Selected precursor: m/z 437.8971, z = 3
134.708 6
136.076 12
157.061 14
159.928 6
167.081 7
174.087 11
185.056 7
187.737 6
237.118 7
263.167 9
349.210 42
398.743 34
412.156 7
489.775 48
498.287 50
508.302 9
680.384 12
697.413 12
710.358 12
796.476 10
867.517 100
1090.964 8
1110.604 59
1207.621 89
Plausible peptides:
1. NSDQAVTAPRPR (99%)
Molecular formula: C53H90N20O19
Calculated monoisotopic mass: 1310.6691 Da
Mass error: +0.3 ppm
Intensity explained: 70%
Cleavages seen: 6 of 11
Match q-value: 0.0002
Measured neutral mass: 1310.669 Da
Stretches of unproven order: N1-S2, T7-A8, P9-R12
Assignments:
174.087 a2
185.056 b2-NH3
263.167 y4++
349.210 y6++
398.743 y7++
489.775 y9-NH3++
498.287 y9++
508.302 y4-NH3
680.384 y6-NH3
697.413 y6
796.476 y7
867.517 y8
1110.604 y10

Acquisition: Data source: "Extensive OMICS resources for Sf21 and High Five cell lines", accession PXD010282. Species in the dataset: Spodoptera frugiperda and Trichoplusia ni. Recorded for this sample: strain: High Five; material: cells; extract: tryptic peptides, high pH reversed-phase prefractionated; method: MaxQuant Andromeda peak list, HCD FTMS. Digest: trypsin. Peaks come from MaxQuant's processed lists, in which most multiply charged fragments are given as 1+.